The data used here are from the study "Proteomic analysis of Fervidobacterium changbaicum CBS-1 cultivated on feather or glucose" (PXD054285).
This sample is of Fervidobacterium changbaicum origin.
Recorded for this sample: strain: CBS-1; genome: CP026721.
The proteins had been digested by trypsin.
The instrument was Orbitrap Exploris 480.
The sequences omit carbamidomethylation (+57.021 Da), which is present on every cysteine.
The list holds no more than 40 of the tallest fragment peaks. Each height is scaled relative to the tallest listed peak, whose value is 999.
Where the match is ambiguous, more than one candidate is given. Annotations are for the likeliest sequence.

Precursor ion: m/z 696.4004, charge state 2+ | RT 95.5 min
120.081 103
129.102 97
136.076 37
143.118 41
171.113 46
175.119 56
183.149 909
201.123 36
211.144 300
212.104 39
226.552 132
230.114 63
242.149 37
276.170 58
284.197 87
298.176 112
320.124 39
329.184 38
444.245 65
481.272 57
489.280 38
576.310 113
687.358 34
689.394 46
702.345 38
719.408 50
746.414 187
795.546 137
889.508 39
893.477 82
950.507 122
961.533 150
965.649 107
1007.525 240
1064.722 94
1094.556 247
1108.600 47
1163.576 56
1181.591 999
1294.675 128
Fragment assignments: 961.533 (y8), 481.272 (y8 2+), 1108.600 (y9 +F), 171.113 (b2 +GL), 284.197 (b3 +I), 129.102 (y1-H2O), 143.118 (a2), 120.081 (imm(F)), 136.076 (imm(Y))
Best match: GLIFPAYEQLLK (90%)
Mods: none
Formula: C68H106N14O17
Calculated monoisotopic mass: 1390.7860 Da
Precursor error: +0.2 ppm
Intensity explained: 13%
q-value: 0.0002
Organism: Fervidobacterium changbaicum
Precursor neutral mass: 1390.786 Da
Residues whose order the peaks leave open: G1-L2, P5-K12